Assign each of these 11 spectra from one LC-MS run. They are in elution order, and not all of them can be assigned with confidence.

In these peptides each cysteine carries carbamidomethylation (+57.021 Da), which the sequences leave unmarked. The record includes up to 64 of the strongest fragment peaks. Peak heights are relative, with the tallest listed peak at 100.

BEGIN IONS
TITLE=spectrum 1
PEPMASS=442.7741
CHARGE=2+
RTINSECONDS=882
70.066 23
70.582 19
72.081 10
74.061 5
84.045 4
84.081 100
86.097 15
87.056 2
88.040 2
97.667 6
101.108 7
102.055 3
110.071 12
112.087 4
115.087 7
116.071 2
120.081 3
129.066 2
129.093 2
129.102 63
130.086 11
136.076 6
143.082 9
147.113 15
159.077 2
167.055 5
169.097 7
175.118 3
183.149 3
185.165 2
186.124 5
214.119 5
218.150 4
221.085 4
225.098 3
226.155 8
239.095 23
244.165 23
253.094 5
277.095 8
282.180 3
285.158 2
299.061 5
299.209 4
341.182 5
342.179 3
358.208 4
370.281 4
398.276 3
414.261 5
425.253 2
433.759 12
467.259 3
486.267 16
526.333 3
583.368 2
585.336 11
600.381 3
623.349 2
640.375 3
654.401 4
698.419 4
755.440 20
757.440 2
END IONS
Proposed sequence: KGLVGANPK with an M+1 precursor (prob. 99%)
Modified residues: none; Cleavages seen: 7 of 8; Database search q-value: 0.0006; Stretches of unproven order: G5-A6
Interpreted peaks: Imm-K-NH3 (84.081) | y1-H2O (129.102) | y2 (244.165) | Imm-P (70.066) | y8 (755.440) | y5 (486.267) | y1 (147.113) | Imm-L/I (86.097) | precursor-NH3++ (433.759) | y6 (585.336) | y1-NH3 (130.086) | Imm-V (72.081) | y2-H2O (226.155) | a1 (101.108) | b2-NH3 (169.097) | b2 (186.124) | y3-NH3 (341.182) | b3 (299.209) | y7 (698.419) | y3 (358.208) | a4 (370.281) | b7 (640.375) | b4 (398.276) | internal-VGAN (342.179) | b3-NH3 (282.180) | b6 (526.333) | b7-NH3 (623.349) | Imm-N (87.056)

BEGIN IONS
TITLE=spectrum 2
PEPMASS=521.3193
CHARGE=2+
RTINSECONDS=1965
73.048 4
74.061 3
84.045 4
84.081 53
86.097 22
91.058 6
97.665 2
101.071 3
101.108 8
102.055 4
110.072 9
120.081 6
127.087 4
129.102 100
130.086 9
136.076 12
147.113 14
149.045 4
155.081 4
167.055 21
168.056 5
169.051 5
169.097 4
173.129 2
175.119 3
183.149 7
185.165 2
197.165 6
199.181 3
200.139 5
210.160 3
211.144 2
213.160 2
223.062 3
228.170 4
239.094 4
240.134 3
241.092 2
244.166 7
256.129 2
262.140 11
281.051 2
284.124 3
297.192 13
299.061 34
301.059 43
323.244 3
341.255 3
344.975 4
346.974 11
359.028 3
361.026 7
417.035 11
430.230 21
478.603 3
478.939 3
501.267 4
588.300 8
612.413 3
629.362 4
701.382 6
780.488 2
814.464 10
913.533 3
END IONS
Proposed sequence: KVLRHFNK (prob. 60%); KVIVTPAGEK (prob. 20%)
More than one peptide fits the precursor and some of the fragments.
Interpreted peaks (best match): y1-H2O (129.102) | Imm-K-NH3 (84.081) | Imm-L/I (86.097) | y1 (147.113) | y6 (814.464) | Imm-H (110.072) | y1-NH3 (130.086) | a1 (101.108) | Imm-F (120.081) | y5 (701.382) | b2 (228.170) | b3 (341.255) | y7 (913.533) | b3-H2O (323.244) | b2-H2O (210.160) | b2-NH3 (211.144)

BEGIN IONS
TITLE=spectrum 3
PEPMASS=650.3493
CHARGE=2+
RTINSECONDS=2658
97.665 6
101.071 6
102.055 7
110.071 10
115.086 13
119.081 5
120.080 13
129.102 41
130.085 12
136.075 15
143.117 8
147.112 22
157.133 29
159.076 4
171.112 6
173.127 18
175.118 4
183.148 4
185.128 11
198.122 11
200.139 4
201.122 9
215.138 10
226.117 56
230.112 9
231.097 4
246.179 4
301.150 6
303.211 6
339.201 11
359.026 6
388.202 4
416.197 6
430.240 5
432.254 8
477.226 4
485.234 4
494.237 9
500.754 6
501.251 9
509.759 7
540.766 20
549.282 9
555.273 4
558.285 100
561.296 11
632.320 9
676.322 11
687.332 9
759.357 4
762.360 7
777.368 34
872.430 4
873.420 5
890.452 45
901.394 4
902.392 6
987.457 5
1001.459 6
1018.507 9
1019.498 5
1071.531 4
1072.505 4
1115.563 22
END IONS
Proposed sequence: ALPQLTDEQ[+0.9840]RK (prob. 99%)
Modified residues: deamidation on Q9; Cleavages seen: 9 of 10; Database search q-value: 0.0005; Stretches of unproven order: A1-L2
Interpreted peaks: y9++ (558.285) | internal-PQ (226.117) | y7 (890.452) | y1-H2O (129.102) | y6 (777.368) | a2 (157.133) | y1 (147.112) | y9 (1115.563) | y1-NH3 (130.085) | internal-LPQ (339.201) | internal-PQ-CO (198.122) | y4 (561.296) | b2 (185.128) | y5 (676.322) | internal-LT (215.138) | y8 (1018.507) | y9-H2O++ (549.282) | y3 (432.254) | Imm-E (102.055) | y8++ (509.759) | y8-H2O++ (500.754) | y2 (303.211) | Imm-Q (101.071) | y7-NH3 (873.420) | internal-PQLTD (555.273) | y6-H2O (759.357)

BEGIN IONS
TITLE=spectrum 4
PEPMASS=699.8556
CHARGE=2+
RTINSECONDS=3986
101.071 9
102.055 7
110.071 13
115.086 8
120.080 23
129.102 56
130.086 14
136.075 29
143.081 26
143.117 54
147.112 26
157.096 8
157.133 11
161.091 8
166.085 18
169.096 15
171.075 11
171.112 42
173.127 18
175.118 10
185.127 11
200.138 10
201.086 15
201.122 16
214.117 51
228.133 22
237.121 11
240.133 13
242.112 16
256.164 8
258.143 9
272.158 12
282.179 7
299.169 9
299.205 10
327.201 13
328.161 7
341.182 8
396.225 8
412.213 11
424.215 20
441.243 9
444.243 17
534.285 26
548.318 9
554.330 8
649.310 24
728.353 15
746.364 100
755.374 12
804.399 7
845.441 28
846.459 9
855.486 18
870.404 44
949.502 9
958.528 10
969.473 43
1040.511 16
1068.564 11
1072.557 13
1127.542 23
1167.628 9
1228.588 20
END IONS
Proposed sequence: AVTSAVN[+0.9840]RAYQAF (prob. 95%); AVTSAVNRAYQ[+0.9840]AF (prob. 5%)
These differ only in where the modification sits.
Modified residues: deamidation on N7; Cleavages seen: 8 of 12; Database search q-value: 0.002; Stretches of unproven order: A1-V2, R8-Q11
Interpreted peaks (best match): a2 (143.117) | y7 (870.404) | y8 (969.473) | b2 (171.112) | Imm-Y (136.075) | Imm-F (120.080) | y10 (1127.542) | y11 (1228.588) | y1 (166.085) | y9 (1040.511) | internal-SAV-H2O (240.133) | y6 (755.374) | b3 (272.158) | y2 (237.121) | b5-H2O (412.213) | internal-SAV (258.143) | Imm-Q (101.071) | b4-H2O (341.182)

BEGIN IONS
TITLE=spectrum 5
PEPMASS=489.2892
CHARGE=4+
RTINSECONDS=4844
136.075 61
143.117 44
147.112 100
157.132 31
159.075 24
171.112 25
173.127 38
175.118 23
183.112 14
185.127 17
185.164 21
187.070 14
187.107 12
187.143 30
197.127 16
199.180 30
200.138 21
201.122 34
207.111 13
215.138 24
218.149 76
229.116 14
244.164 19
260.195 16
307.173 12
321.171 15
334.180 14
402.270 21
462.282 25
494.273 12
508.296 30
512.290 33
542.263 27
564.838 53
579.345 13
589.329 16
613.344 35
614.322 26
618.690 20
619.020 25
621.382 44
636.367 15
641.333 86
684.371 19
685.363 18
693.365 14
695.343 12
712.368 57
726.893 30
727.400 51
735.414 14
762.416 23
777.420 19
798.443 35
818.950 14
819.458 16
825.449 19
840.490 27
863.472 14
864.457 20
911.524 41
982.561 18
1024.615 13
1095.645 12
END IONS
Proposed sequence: VARANEALLTRQLDAIAK with an M+1 precursor (prob. 99%)
Modified residues: none; Cleavages seen: 10 of 17; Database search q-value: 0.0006; Stretches of unproven order: R3-N5, T10-D14, A15-I16
Interpreted peaks: y1 (147.112) | b6 (641.333) | y2 (218.149) | b7 (712.368) | y10++ (564.838) | a2 (143.117) | y11++ (621.382) | y2-NH3 (201.122) | b5 (512.290) | internal-AL-CO (157.132) | y9++ (508.296) | internal-LT-CO (187.143) | b2 (171.112) | y17+++ isotope (619.020) | internal-LT (215.138) | internal-DA-CO (159.075) | y2-H2O (200.138) | y4 (402.270) | y17+++ (618.690) | b8 (825.449) | a7 (684.371) | internal-AL (185.127) | internal-LT-H2O (197.127) | b6++ (321.171) | internal-DA (187.070) | internal-LD (229.116) | b7-NH3 (695.343)

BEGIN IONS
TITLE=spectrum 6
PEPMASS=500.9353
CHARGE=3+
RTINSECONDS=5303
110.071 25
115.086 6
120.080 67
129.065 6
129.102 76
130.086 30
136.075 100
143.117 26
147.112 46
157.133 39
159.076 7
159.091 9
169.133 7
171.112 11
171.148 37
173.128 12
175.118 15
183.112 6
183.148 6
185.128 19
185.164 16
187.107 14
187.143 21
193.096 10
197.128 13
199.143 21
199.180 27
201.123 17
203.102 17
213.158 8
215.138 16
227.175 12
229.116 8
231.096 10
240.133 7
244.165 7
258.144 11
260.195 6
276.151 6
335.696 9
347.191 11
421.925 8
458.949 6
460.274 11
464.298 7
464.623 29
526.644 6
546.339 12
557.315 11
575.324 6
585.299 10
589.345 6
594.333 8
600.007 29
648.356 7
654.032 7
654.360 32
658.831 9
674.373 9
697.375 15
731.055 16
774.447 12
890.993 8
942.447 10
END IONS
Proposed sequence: ALQ[+0.9840]RDIEDVLAEK (prob. 90%)
Modified residues: deamidation on Q3; Cleavages seen: 8 of 12; Stretches of unproven order: A1-L2, Q3-D5, I6-E7
Interpreted peaks: y1-H2O (129.102) | y1 (147.112) | a2 (157.133) | y1-NH3 (130.086) | b2 (185.128) | y4 (460.274) | y3 (347.191) | y2-H2O (258.144) | b5 (585.299) | b8 (942.447) | y6 (674.373) | y11++ (658.831) | y2 (276.151)

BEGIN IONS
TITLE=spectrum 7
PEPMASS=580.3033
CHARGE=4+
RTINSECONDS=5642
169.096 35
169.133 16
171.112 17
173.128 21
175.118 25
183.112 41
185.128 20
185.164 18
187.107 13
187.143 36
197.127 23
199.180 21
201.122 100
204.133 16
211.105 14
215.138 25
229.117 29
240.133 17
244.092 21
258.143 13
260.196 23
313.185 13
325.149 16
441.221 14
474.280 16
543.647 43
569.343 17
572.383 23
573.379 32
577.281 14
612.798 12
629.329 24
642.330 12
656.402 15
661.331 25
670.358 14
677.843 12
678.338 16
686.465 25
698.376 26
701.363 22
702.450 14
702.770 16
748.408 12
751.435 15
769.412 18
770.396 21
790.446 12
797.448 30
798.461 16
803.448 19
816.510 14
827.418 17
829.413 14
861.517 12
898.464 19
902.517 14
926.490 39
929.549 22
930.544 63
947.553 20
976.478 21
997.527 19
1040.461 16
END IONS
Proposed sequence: VQ[+0.9840]LRALDEAPAIFQEM[+15.9949]REGK (prob. 40%)
Interpreted peaks: a2 (201.122) | b8 (926.490) | b7 (797.448) | b2 (229.117) | y11++ (661.331) | y11-CH4SO++ (629.329) | y8-CH4SO (976.478) | b9 (997.527) | b5 (569.343) | internal-APA (240.133) | y2 (204.133) | y7-CH4SO (829.413) | b2-H2O (211.105) | y11+++ (441.221) | y9++ (577.281) | y2-NH3 (187.107) | y10++ (612.798)

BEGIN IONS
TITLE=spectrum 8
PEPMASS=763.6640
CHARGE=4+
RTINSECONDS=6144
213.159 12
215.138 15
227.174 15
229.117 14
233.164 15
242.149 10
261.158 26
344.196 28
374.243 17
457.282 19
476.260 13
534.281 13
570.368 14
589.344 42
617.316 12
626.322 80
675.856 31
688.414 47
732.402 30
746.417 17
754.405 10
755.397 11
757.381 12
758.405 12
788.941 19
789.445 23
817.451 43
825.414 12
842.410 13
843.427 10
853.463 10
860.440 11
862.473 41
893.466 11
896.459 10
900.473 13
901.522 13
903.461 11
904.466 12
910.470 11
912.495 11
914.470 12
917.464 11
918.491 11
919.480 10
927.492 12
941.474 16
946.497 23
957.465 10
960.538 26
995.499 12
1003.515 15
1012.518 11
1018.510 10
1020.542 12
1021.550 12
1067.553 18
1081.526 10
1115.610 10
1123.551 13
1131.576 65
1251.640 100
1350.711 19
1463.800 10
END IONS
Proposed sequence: HGPIALVEEGQPVFIIVPSPGGRESLHSK with an M+1 precursor (prob. 90%)
Modified residues: none; Cleavages seen: 13 of 28; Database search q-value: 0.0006; Stretches of unproven order: H1-A5, P12-V13, P18-S19, P20-K29
Interpreted peaks: y12 (1251.640) | y12++ (626.322) | b11 (1131.576) | b7 (688.414) | b8 (817.451) | b6 (589.344) | y16++ (862.473) | y13++ (675.856) | y14++ (732.402) | internal-PVF (344.196) | internal-FI (261.158) | y18++ (960.538) | y15++ isotope (789.445) | b9 (946.497) | y13 (1350.711) | y15++ (788.941) | internal-PVFI (457.282) | y10 (1067.553) | internal-FII (374.243) | internal-FI-CO (233.164) | b10 (1003.515) | internal-II (227.174) | internal-VE (229.117) | y10++ (534.281) | b5 (476.260) | internal-LV (213.159) | y12-H2O++ (617.316) | y14 (1463.800) | y16-H2O++ (853.463) | y8-NH3 (896.459)

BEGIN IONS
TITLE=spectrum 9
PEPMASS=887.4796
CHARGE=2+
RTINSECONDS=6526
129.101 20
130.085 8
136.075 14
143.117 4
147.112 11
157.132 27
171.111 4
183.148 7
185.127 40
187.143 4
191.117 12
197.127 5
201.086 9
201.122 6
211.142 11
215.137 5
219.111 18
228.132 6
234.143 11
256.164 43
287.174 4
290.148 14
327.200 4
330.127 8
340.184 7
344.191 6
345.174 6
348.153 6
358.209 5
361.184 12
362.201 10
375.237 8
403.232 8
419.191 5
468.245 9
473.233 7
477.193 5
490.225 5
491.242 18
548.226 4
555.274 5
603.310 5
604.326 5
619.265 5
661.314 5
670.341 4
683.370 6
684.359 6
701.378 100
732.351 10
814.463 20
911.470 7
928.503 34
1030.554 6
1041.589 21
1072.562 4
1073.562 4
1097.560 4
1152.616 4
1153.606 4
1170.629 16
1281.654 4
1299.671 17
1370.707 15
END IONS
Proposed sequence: AIAFAEEINLPIEQSK with an M+1 precursor (prob. 99%)
Modified residues: none; Cleavages seen: 14 of 15; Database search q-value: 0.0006; Stretches of unproven order: A1-I2
Interpreted peaks: y6 (701.378) | b3 (256.164) | b2 (185.127) | y8 (928.503) | a2 (157.132) | y9 (1041.589) | y1-H2O (129.101) | y7 (814.463) | y4 (491.242) | internal-AF (219.111) | y11 (1299.671) | y10 (1170.629) | y12 (1370.707) | internal-AFA (290.148) | internal-AF-CO (191.117) | y2 (234.143) | y1 (147.112) | internal-LP (211.142) | y3 (362.201) | b7 (732.351) | internal-PIEQ (468.245) | internal-AE (201.086) | internal-AEE (330.127) | a4 (375.237) | b4 (403.232) | y1-NH3 (130.085) | y4-H2O (473.233) | internal-LP-CO (183.148) | internal-PIE (340.184) | y8-NH3 (911.470) | y3-NH3 (345.174) | internal-FAE (348.153) | internal-IN (228.132) | y6-H2O (683.370) | y3-H2O (344.191) | internal-PIEQS (555.274) | internal-AFAE (419.191) | internal-FAEE (477.193) | b6 (603.310) | y5 (604.326) | b10 isotope (1073.562) | y10-H2O (1152.616) | b10 (1072.562) | y11-H2O (1281.654) | y10-NH3 (1153.606)

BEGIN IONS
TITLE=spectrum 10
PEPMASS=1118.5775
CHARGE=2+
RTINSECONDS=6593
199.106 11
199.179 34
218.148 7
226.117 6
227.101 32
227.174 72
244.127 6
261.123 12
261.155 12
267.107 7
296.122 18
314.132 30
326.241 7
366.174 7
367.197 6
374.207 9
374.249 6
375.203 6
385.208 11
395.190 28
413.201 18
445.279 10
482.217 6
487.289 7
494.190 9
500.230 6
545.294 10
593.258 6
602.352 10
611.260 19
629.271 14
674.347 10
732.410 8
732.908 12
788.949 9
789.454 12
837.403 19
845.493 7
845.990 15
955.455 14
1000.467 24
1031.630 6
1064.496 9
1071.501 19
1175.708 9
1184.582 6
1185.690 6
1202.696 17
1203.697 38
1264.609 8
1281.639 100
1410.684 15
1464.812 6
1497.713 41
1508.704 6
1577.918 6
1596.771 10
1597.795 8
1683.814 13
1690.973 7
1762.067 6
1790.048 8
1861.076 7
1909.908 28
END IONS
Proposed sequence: IIVPESVSEPLAYYENNVAK with an M+1 precursor (prob. 99%)
Modified residues: none; Cleavages seen: 14 of 19; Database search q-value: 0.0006; Stretches of unproven order: P4-E5, N16-V18, A19-K20
Interpreted peaks: y11 (1281.639) | b2 (227.174) | y13 (1497.713) | a2 (199.179) | internal-PE (227.101) | internal-PES (314.132) | y17 (1909.908) | y8 (1000.467) | y7 (837.403) | y9 (1071.501) | internal-PES-H2O (296.122) | internal-VPES (413.201) | y12 (1410.684) | y17++ (955.455) | internal-PESVSE (629.271) | y15 (1683.814) | internal-PE-CO (199.106) | y6 (674.347) | y14 (1596.771) | y5 (545.294) | y11-NH3 (1264.609) | b3 (326.241) | y2 (218.148) | y10 (1184.582) | internal-PESVS (500.230)

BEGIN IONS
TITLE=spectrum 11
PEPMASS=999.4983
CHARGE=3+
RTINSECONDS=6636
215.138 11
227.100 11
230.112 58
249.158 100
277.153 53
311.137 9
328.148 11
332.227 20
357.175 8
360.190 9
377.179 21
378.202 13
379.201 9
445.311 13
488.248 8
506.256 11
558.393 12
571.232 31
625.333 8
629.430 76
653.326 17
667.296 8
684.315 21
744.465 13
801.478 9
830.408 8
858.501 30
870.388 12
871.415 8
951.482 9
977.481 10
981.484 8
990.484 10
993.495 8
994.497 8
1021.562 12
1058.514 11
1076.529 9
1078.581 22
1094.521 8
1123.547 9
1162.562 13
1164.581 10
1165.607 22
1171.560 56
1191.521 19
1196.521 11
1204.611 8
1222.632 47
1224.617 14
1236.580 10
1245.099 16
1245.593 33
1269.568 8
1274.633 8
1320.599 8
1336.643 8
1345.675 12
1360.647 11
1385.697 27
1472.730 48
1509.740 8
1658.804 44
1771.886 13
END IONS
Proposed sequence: YITQFPETNEIWSYGSGYGGN[+0.9840]ALLGKK with an M+2 precursor (prob. 90%)
Modified residues: deamidation on N21; Cleavages seen: 19 of 26; Stretches of unproven order: Y1-I2, P6-E7, T8-E10, G20-N21, G25-K27
Interpreted peaks: a2 (249.158) | y6 (629.430) | internal-TQ (230.112) | y22++ (1171.560) | b2 (277.153) | y15 (1472.730) | y13 (1222.632) | y16 (1658.804) | y23++ isotope (1245.593) | internal-PETNE (571.232) | y9 (858.501) | y14 (1385.697) | y11 (1078.581) | y12 (1165.607) | internal-PETNEI (684.315) | internal-TQF (377.179) | y3 (332.227) | b5 (653.326) | y23++ (1245.099) | y4 (445.311) | b3 (378.202) | y17 (1771.886) | y22-H2O++ (1162.562) | y5 (558.393) | y10 (1021.562) | internal-PET (328.148) | internal-IT (215.138) | y20++ (1058.514) | internal-PE (227.100) | b4 (506.256) | y23-NH3++ (1236.580) | b3-H2O (360.190) | y8 (801.478) | b4-H2O (488.248) | a5 (625.333) | b11 (1336.643) | internal-NEI (357.175)

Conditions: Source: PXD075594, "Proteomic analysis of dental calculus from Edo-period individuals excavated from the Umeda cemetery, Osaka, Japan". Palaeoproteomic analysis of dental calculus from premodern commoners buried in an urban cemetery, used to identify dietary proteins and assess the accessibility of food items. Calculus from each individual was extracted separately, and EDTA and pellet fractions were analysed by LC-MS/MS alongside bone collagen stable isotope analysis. The enzyme used for digestion was trypsin. MS/MS on Q Exactive Plus, fragmentation by HCD.